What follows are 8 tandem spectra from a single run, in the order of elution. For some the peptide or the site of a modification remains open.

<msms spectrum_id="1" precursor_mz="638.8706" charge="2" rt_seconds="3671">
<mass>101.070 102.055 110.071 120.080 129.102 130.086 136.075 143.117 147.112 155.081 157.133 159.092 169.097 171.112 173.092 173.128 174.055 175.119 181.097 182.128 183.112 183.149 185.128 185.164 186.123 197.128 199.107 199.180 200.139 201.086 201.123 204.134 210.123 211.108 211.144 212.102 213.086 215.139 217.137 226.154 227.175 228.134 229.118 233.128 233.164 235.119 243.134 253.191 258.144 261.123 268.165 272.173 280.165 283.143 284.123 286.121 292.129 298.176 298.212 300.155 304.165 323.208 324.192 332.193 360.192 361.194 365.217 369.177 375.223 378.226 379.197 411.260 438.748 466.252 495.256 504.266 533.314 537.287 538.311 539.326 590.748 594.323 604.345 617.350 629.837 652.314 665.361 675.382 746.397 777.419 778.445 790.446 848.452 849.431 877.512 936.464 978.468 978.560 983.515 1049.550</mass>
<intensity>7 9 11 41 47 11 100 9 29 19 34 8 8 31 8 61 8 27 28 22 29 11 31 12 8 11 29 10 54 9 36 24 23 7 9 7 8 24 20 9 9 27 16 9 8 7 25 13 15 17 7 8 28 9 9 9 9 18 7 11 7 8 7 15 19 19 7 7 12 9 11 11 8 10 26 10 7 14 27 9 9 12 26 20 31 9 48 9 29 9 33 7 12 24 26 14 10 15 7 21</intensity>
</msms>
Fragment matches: 101.070 [imm. Q]; 129.102 [y1-H2O]; 130.086 [y1-NH3]; 136.075 [imm. Y]; 147.112 [y1]; 173.128 [a2]; 183.112 [b2-H2O]; 186.123 [y2-H2O]; 201.123 [b2]; 204.134 [y2]; 280.165 [b3-H2O]; 298.176 [b3]; 332.193 [y3]; 411.260 [internal LPTV]; 495.256 [y4]; 538.311 [y10²⁺]; 594.323 [y5]; 665.361 [y6]; 778.445 [y7]; 877.512 [y8]; 978.560 [y9]
Sequence: SLPTVLAVYQGK via the M+1 peak [0.99]
Modifications: none
Monoisotopic mass: 1274.7234 Da
Intensity explained: 35%
Cleavages seen: 10 of 11

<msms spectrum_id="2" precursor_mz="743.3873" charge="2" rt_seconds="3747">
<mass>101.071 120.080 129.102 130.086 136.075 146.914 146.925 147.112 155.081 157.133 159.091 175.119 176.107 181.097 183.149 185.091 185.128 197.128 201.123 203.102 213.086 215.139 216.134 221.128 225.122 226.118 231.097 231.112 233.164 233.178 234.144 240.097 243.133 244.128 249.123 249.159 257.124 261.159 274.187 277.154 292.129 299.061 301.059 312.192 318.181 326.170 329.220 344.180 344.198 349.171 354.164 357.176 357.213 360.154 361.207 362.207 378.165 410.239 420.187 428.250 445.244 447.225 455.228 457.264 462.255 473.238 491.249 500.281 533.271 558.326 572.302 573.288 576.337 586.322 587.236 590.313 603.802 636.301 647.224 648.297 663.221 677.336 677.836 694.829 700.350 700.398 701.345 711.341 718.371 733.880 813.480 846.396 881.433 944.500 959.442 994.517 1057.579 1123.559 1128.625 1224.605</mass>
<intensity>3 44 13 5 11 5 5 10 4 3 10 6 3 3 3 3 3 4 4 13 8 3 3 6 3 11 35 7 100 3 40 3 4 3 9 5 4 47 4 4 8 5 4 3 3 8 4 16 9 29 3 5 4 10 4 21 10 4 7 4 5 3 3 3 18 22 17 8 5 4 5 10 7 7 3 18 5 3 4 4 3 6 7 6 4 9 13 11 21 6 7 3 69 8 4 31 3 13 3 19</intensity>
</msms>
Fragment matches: 101.071 [imm. Q]; 120.080 [imm. F]; 129.102 [y1-H2O]; 130.086 [y1-NH3]; 136.075 [imm. Y]; 147.112 [y1]; 203.102 [internal TE-CO]; 213.086 [internal TE-H2O]; 215.139 [internal EI-CO]; 216.134 [y2-H2O]; 221.128 [internal FT-CO]; 225.122 [internal EI-H2O]; 231.097 [internal TE]; 231.112 [internal FT-H2O]; 233.164 [a2]; 234.144 [y2]; 243.133 [internal EI]; 249.123 [internal FT]; 249.159 [internal IY-CO]; 257.124 [internal QQ]; 261.159 [b2]; 277.154 [internal IY]; 292.129 [internal YQ]; 326.170 [internal TEI-H2O]; 344.180 [internal TEI]; 344.198 [b3-H2O]; 349.171 [y3]; 357.176 [internal QID]; 360.154 [internal FTE-H2O]; 362.207 [b3]; 378.165 [internal FTE]; 420.187 [internal YQQ]; 462.255 [y4]; 473.238 [b4-H2O]; 491.249 [b4]; 533.271 [internal IYQQ]; 572.302 [y5-H2O]; 573.288 [y5-NH3]; 586.322 [b5-H2O]; 590.313 [y5]; 603.802 [y10-H2O²⁺]; 677.336 [y11-H2O²⁺]; 677.836 [y11-H2O²⁺ 13C]; 701.345 [y6-NH3]; 718.371 [y6]; 733.880 [prec-H2O²⁺]; 881.433 [y7]; 994.517 [y8]; 1123.559 [y9]; 1224.605 [y10]
Sequence: LFTEIYQQIDSK via the M+1 peak [0.99]
Modifications: none
Monoisotopic mass: 1483.7559 Da
Intensity explained: 78%
Cleavages seen: 10 of 11

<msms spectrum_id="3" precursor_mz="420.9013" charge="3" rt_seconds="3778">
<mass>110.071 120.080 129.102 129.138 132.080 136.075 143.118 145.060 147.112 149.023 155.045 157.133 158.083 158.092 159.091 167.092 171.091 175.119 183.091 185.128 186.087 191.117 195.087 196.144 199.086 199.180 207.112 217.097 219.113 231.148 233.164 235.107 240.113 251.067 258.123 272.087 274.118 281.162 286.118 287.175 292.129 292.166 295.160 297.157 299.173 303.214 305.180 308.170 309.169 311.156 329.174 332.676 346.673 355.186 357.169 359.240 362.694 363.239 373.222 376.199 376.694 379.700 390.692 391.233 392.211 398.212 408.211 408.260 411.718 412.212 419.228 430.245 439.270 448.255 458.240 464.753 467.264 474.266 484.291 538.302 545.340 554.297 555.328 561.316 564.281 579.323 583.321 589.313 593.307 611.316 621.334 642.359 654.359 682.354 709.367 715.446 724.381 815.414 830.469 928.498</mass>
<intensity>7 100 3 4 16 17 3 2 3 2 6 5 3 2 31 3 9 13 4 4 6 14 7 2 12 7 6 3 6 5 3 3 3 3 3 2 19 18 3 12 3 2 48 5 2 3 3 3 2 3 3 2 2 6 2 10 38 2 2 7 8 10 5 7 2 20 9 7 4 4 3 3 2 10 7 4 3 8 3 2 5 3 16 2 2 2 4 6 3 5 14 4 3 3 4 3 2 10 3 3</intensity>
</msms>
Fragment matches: 110.071 [imm. H]; 120.080 [imm. F]; 158.092 [y1-NH3]; 175.119 [y1]; 191.117 [a2]; 219.113 [b2]; 308.170 [internal IGH]; 359.240 [y3]; 379.700 [y6²⁺]; 408.211 [y7²⁺]; 464.753 [y8²⁺]; 474.266 [y4]; 484.291 [b5-H2O]; 621.334 [y5]; 815.414 [y7]; 928.498 [y8]
Sequence: FAIIGHFDALR via the M+1 peak [0.99]
Modifications: none
Monoisotopic mass: 1258.6822 Da
Intensity explained: 29%
Cleavages seen: 8 of 10

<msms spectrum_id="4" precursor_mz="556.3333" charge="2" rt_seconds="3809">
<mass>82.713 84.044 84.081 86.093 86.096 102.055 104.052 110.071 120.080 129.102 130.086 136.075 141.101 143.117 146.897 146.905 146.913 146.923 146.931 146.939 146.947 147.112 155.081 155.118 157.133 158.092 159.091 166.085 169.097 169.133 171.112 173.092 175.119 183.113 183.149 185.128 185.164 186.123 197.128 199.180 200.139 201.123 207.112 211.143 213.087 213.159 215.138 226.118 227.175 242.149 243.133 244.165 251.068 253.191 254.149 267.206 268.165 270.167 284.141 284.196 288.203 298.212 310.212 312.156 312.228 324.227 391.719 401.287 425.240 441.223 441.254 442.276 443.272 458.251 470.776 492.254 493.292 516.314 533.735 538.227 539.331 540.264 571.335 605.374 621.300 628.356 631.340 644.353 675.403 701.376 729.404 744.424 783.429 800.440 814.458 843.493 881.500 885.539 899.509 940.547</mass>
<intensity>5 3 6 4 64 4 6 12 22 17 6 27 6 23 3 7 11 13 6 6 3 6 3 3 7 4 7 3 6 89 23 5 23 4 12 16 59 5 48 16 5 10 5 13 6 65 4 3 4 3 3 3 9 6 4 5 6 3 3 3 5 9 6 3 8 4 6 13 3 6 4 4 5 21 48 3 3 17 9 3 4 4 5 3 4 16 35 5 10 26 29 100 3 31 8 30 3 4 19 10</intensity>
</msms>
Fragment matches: 86.096 [imm. L/I]; 143.117 [a2]; 158.092 [y1-NH3]; 171.112 [b2]; 175.119 [y1]; 268.165 [b3]; 288.203 [y2]; 310.212 [internal PVL]; 401.287 [y3]; 425.240 [internal PVLD]; 470.776 [y8²⁺]; 516.314 [y4]; 540.264 [internal PVLDD]; 631.340 [y5]; 744.424 [y6]; 843.493 [y7]; 940.547 [y8]
Sequence: VAPVLDDIIR via the M+1 peak [0.99]
Modifications: none
Monoisotopic mass: 1109.6445 Da
Intensity explained: 32%
Cleavages seen: 8 of 9

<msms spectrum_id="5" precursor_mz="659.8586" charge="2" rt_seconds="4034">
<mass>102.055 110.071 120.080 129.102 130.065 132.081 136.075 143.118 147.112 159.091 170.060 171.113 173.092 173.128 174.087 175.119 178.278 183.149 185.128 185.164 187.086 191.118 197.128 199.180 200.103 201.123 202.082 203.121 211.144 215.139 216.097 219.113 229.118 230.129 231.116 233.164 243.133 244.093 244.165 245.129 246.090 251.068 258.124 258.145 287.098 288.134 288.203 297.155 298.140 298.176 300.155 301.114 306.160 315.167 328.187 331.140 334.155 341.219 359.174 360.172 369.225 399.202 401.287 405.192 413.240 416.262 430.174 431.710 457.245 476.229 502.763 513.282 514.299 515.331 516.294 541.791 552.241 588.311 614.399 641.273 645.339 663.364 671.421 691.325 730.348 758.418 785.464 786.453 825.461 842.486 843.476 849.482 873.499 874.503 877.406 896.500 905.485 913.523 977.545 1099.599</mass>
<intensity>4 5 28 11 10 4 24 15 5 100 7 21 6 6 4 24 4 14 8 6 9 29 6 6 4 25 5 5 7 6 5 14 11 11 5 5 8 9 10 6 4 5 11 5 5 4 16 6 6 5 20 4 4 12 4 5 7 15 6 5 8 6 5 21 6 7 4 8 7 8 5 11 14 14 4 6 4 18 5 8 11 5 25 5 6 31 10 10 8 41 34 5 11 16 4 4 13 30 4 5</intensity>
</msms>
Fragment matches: 120.080 [imm. F]; 159.091 [imm. W]; 175.119 [y1]; 191.118 [a2]; 219.113 [b2]; 288.203 [y2]; 341.219 [internal NII]; 401.287 [y3]; 405.192 [b3]; 476.229 [b4]; 515.331 [y4]; 541.791 [y10-NH3²⁺]; 614.399 [y5]; 671.421 [y6]; 785.464 [y7]; 825.461 [y8-NH3]; 842.486 [y8]; 896.500 [y9-NH3]; 913.523 [y9]; 1099.599 [y10]
Sequence: AFWAGNGVNIIR via the M+1 peak [0.99]
Modifications: none
Monoisotopic mass: 1316.6990 Da
Intensity explained: 37%
Cleavages seen: 10 of 11

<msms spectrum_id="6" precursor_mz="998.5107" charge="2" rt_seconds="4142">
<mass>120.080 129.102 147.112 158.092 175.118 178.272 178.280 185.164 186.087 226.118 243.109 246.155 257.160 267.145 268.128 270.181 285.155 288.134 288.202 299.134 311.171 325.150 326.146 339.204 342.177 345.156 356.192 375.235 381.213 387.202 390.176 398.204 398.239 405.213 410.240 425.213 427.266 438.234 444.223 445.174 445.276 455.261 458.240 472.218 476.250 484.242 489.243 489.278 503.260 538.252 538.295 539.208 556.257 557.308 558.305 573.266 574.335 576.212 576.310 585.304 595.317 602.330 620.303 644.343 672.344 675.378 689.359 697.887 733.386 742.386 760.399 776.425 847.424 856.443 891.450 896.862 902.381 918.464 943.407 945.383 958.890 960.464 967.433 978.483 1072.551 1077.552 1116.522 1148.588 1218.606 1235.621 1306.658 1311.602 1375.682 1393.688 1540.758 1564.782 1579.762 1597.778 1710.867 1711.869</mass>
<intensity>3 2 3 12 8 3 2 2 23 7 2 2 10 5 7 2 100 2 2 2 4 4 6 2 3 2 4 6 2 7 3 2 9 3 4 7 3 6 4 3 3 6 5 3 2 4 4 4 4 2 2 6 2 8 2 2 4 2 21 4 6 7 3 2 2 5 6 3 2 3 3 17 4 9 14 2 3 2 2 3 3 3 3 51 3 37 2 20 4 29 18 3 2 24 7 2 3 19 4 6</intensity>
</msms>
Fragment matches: 120.080 [imm. F]; 158.092 [a2]; 175.118 [y1]; 186.087 [b2]; 257.160 [a3]; 267.145 [b3-H2O]; 268.128 [b3-NH3]; 270.181 [internal VIG]; 285.155 [b3]; 288.202 [y2]; 375.235 [y3]; 381.213 [b4-NH3]; 398.239 [b4]; 405.213 [internal IGFS]; 427.266 [a5]; 438.234 [b5-NH3]; 455.261 [b5]; 489.278 [y4]; 574.335 [a6]; 576.310 [y5]; 585.304 [b6-NH3]; 602.330 [b6]; 675.378 [y6]; 689.359 [b7]; 742.386 [b8-H2O]; 760.399 [b8]; 776.425 [y7]; 847.424 [b9]; 891.450 [y8]; 918.464 [b10]; 960.464 [y9-H2O]; 978.483 [y9]; 1077.552 [y10]; 1148.588 [y11]; 1235.621 [y12]; 1306.658 [y13]; 1375.682 [y14-H2O]; 1393.688 [y14]; 1540.758 [y15]; 1579.762 [y16-H2O]; 1597.778 [y16]; 1710.867 [y17]; 1711.869 [y17 13C]
Sequence: NAVIGFSASAVSDTVSNSIR via the M+1 peak [0.99]
Modifications: none
Monoisotopic mass: 1994.0069 Da
Intensity explained: 73%
Cleavages seen: 18 of 19

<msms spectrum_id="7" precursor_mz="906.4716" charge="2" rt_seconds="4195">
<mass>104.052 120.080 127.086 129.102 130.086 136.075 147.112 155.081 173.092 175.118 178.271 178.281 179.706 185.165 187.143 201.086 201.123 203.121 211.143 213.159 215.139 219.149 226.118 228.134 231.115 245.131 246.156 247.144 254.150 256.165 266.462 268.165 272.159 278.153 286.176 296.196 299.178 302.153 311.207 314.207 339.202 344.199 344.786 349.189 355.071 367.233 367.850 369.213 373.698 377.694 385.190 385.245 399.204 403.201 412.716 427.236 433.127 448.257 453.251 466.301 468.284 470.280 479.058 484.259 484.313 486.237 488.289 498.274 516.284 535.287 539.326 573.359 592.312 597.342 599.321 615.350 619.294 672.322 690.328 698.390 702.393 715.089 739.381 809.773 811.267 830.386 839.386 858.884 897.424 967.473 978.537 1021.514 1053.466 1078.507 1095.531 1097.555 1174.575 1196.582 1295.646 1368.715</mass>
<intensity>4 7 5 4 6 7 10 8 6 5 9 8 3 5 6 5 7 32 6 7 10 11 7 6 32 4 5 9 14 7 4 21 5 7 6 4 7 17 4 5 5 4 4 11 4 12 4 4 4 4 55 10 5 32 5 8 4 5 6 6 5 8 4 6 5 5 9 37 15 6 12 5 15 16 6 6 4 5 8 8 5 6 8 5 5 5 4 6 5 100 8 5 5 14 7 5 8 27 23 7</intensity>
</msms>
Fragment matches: 104.052 [imm. M]; 120.080 [imm. F]; 129.102 [y1-H2O]; 130.086 [y1-NH3]; 147.112 [y1]; 155.081 [internal AT-H2O]; 173.092 [internal AT]; 185.165 [internal IV-CO]; 187.143 [internal TI-CO]; 201.123 [internal VT]; 203.121 [a2]; 213.159 [internal IV]; 215.139 [internal TI]; 226.118 [internal QP]; 231.115 [b2]; 254.150 [internal VAT-H2O]; 268.165 [internal ATI-H2O]; 272.159 [internal VAT]; 278.153 [y2]; 286.176 [internal ATI]; 296.196 [internal TIV-H2O]; 302.153 [b3]; 314.207 [internal TIV]; 349.189 [y3]; 385.190 [b4-H2O]; 385.245 [internal VATI]; 403.201 [b4]; 448.257 [y4]; 488.289 [a5]; 498.274 [b5-H2O]; 516.284 [b5]; 535.287 [y5]; 592.312 [y6]; 597.342 [b6-H2O]; 615.350 [b6]; 619.294 [internal PMFGSV]; 698.390 [b7-H2O]; 739.381 [y7]; 967.473 [y9]; 1078.507 [y10-NH3]; 1095.531 [y10]; 1196.582 [y11]; 1295.646 [y12]
Sequence: MVATIVTQPMFGSVAMK via the M+1 peak [0.99]
Modifications: none
Monoisotopic mass: 1809.9191 Da
Intensity explained: 66%
Cleavages seen: 14 of 16

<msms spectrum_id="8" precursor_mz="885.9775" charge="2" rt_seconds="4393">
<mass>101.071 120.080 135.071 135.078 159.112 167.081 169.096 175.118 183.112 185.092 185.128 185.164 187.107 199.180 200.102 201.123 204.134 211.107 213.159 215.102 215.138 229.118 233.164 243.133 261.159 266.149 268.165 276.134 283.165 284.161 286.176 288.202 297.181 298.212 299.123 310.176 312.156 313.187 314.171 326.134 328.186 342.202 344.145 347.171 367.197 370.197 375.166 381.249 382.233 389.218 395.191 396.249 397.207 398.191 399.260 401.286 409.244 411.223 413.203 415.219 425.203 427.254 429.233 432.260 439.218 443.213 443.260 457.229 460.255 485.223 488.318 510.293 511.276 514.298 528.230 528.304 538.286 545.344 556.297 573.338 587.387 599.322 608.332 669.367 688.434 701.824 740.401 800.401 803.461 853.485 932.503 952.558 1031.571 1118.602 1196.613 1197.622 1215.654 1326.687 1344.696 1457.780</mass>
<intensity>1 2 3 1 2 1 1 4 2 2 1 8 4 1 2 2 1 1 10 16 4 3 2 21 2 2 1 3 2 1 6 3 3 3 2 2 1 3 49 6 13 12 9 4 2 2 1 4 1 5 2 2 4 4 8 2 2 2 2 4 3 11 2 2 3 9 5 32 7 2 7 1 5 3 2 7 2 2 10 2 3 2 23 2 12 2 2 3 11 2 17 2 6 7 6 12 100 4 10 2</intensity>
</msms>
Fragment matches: 101.071 [imm. Q]; 120.080 [imm. F]; 201.123 [y2-NH3]; 233.164 [a2]; 261.159 [b2]; 389.218 [b3]; 432.260 [a4]; 443.260 [y5]; 460.255 [b4]; 514.298 [y6]; 545.344 [a5]; 573.338 [b5]; 1196.613 [y12]; 1197.622 [y12 13C]; 1326.687 [b12]
Sequence: LFQALPDLELDAPGAAK via the M+2 peak [0.40]

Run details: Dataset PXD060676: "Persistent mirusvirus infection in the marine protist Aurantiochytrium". Peptides were generated by digestion with trypsin. Instrument: Orbitrap Fusion Lumos, HCD.